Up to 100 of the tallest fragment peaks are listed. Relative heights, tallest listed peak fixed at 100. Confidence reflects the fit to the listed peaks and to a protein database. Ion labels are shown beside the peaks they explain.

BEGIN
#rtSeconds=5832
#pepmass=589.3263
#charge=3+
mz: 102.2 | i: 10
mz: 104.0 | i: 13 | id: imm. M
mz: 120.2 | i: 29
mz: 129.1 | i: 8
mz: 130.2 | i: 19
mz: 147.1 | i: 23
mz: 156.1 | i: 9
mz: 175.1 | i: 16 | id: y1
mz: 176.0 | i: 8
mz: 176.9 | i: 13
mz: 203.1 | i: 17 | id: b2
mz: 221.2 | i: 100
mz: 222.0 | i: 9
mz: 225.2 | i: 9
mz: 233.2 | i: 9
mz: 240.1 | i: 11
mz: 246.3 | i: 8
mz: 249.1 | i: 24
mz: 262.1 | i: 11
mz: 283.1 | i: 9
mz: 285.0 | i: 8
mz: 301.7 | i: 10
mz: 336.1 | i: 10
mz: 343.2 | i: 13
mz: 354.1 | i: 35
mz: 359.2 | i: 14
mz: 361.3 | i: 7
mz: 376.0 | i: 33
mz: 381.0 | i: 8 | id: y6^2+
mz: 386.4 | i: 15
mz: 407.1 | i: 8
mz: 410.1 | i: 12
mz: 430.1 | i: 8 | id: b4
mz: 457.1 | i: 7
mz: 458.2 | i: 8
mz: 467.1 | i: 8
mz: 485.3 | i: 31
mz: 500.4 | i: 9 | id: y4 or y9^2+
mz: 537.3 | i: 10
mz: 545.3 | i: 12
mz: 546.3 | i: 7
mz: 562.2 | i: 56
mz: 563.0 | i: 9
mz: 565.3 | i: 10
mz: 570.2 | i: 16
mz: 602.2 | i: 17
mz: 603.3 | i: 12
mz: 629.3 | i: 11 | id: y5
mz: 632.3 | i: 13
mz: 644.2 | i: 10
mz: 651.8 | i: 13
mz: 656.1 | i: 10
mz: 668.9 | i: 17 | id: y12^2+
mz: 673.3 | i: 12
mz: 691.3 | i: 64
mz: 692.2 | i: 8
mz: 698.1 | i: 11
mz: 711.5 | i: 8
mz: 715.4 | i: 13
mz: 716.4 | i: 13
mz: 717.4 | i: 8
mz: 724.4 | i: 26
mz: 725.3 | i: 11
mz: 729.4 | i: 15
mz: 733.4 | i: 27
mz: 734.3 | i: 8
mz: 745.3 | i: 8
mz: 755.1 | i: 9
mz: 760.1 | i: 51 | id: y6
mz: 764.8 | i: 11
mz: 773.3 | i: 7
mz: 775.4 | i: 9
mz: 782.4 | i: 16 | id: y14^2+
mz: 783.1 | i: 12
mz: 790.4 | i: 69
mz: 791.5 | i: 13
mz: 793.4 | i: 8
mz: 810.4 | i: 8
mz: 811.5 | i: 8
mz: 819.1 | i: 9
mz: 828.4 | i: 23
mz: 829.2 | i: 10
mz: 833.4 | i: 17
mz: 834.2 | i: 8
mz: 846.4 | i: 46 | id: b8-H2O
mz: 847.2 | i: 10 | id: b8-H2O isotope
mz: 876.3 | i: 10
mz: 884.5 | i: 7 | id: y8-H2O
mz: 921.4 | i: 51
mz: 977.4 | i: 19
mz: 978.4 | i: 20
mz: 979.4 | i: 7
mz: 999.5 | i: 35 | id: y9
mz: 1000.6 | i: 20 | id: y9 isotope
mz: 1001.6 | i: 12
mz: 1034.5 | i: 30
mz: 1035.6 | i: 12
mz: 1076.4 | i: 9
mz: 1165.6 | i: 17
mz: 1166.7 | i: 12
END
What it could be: {"TTVQLSHPAAMELVLR": "near certain, 99%"}
Modified residues: none
Mass error: +0.8 ppm
Protein match: Kinesin-like protein KIF13A (KIF13A, Q9H1H9)
Protein's organism: Homo sapiens
Measured neutral mass: 1764.957 Da
Residues whose order the peaks leave open: V3-Q4, L5-H7, P8-A10, E12-L15

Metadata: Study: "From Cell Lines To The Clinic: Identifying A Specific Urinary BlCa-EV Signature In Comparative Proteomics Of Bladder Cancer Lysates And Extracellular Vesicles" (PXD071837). The origin of the sample is Homo sapiens. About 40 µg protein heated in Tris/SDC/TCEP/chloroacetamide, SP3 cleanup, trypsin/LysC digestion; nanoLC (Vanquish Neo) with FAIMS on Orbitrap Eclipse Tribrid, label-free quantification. Digested with trypsin. The peptide ions were fragmented by HCD; the mass spectrometer was Orbitrap Eclipse. Fragment tolerance: 0.5 m/z.